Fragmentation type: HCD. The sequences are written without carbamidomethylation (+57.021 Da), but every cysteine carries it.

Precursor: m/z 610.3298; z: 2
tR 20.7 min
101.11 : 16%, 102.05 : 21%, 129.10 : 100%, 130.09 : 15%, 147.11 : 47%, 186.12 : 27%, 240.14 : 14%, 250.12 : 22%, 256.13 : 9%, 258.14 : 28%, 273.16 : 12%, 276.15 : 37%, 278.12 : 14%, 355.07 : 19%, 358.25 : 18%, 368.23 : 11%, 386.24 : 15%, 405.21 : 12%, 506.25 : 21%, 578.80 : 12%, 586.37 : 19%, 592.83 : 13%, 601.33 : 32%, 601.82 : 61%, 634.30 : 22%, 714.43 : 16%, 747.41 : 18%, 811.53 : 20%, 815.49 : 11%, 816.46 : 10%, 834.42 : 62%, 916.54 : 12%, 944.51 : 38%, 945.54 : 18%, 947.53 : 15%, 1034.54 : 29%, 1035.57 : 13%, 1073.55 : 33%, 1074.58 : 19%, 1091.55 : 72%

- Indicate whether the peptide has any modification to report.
  Negative.

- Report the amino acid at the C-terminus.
  Lysine (K).

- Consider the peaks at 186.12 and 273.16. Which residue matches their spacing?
  Subtraction gives 87.04, which matches the residue mass of serine (S) (87.03).

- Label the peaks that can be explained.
  147.11 y1 +K, 276.15 y2 +E, 405.21 y3 +E, 506.25 y4 +T, 634.30 y5 +Q, 834.42 y7 +SI, 1034.54 y9 +SI, 1091.55 y10 +G, 186.12 b2 +KG, 273.16 b3 +S, 386.24 b4 +I, 586.37 b6 +SI, 944.51 b9 +QTE, 1073.55 b10 +E, 129.10 y1-H2O, 130.09 y1-NH3, 258.14 y2-H2O, 256.13 b3-NH3, 368.23 b4-H2O, 101.11 a1, 601.33 prec-H2O++, 601.82 prec-NH3++, 102.05 imm E

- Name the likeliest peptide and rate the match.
  KGSISIQTEEK (confidence 0.99)

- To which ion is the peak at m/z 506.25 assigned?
  The peak at m/z 506.25 is y4: the last 4 residues (TEEK), charge 1+.